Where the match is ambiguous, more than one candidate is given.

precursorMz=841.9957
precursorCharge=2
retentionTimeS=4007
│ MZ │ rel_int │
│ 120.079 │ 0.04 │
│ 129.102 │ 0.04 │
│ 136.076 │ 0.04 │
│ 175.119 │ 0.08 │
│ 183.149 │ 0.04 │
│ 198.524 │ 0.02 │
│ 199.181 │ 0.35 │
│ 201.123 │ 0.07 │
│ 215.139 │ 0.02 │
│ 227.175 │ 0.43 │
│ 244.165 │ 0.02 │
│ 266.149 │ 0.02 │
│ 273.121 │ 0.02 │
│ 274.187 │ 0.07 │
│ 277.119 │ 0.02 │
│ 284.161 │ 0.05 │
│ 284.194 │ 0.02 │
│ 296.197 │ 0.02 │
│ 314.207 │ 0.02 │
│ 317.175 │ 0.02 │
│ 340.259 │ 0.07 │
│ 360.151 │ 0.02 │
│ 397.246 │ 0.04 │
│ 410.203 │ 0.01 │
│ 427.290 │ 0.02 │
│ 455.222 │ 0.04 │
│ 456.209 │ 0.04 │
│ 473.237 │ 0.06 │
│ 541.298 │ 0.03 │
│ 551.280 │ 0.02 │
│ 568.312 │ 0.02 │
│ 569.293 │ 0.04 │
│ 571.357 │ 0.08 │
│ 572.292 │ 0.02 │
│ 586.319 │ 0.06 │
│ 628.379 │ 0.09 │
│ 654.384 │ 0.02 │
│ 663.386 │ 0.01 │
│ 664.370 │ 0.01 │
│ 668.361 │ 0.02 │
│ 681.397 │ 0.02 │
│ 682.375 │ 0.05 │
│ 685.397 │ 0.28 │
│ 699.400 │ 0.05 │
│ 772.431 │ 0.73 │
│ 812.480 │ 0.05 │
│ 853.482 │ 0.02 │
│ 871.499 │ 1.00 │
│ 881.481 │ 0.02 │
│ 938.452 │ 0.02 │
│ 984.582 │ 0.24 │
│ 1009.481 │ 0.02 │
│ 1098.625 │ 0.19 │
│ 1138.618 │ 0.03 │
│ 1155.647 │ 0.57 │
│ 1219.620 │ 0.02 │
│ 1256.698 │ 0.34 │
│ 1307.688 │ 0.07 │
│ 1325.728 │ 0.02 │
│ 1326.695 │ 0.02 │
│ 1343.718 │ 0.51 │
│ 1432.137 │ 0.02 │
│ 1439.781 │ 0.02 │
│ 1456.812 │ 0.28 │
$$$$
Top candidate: LILSTGNIVSGGPSIVR (0.99)
Theoretical neutral mass: 1681.9727 Da | Precursor error: +2.5 ppm | Matched intensity: 87% | Bonds covered: 13 of 16 | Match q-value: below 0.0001 | Source protein: GCS light chain (SMACR_06511, A0A8S8ZF87) | Residues: 4-20 | Residues whose order the peaks leave open: P13-I15
Ion assignments: y1 at 175.119, a2 at 199.181, int LS at 201.123, b2 at 227.175, int TGN at 273.121, y2 at 274.187, int ILS-H2O at 296.197, int ILS at 314.207, b3 at 340.259, int STGN at 360.151, int PSIV at 397.246, b4 at 427.290, y11-NH3++ at 541.298, y5 at 571.357, y6 at 628.379, b7-H2O at 681.397, b7-NH3 at 682.375, y7 at 685.397, b7 at 699.400, y8 at 772.431, b8 at 812.480, y9-H2O at 853.482, y9 at 871.499, y10 at 984.582, y11 at 1098.625, y12-NH3 at 1138.618, y12 at 1155.647, y13 at 1256.698, y14-H2O at 1325.728, y14-NH3 at 1326.695, y14 at 1343.718, y15-NH3 at 1439.781, y15 at 1456.812

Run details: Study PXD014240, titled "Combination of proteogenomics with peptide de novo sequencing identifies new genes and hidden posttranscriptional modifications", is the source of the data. The sample material stems from Sordaria macrospora. Proteolysis: trypsin.